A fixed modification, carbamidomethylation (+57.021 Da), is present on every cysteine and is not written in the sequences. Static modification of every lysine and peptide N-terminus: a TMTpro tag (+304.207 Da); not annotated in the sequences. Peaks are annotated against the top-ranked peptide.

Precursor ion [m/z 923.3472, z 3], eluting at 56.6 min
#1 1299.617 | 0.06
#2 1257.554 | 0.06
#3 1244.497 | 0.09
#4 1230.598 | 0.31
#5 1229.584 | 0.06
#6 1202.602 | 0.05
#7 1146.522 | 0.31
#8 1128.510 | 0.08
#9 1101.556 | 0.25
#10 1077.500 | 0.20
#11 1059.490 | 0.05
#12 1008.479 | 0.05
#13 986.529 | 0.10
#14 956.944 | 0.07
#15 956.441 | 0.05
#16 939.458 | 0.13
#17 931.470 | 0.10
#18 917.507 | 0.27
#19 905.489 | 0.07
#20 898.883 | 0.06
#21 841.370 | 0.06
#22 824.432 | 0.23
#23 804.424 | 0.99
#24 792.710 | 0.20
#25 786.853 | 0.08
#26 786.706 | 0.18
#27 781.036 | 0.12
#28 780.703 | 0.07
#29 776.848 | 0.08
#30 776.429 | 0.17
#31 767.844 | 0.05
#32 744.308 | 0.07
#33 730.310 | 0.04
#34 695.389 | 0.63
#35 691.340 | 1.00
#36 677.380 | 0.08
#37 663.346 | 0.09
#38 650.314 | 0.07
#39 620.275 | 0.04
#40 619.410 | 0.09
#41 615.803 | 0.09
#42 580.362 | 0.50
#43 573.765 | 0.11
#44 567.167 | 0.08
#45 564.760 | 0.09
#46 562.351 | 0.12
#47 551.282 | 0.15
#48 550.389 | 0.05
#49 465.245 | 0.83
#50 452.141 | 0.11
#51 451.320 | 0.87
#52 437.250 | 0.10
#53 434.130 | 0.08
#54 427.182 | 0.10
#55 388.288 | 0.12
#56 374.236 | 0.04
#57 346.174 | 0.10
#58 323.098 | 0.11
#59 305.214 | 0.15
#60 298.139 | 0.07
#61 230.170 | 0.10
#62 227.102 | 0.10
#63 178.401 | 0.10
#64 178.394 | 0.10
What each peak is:
ion	m/z
y1 +K	451.320
y2 +E	580.362
y3 +D	695.389
y4 +E	824.432
y5 +D	939.458
b1 +C	465.245
b3 +PE	691.340
b4 +I	804.424
b5 +L	917.507
y2-H2O	562.351
y3-H2O	677.380
y6-H3PO4	1008.479
b6-H3PO4	986.529
b7-H3PO4	1101.556
b8-H3PO4	1230.598
a1	437.250
a3	663.346
a4	776.429
internal PE	227.102
cleaved tag	305.214
Potential peptides:
- CPEILS[+79.9663]DES[+79.9663]S[+79.9663]S[+79.9663]DEDEK | very strong
Modifications: phosphorylation on S6, phosphorylation on S9, phosphorylation on S10 and phosphorylation on S11 | Elemental formula: C88[13C]14H168N20[15N]4O54P4S | Monoisotopic mass: 2767.0160 Da | Cleavages seen: 9 of 15 | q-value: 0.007 | Taxon: Homo sapiens | Precursor neutral mass: 2767.020 Da

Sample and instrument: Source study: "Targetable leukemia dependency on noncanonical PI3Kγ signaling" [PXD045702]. The sample under study is from Homo sapiens. Recorded for this sample: extract: phosphopeptide enrichment (Fe-NTA). Protease: trypsin. Fragmentation by HCD; spectra measured on Orbitrap Fusion Lumos.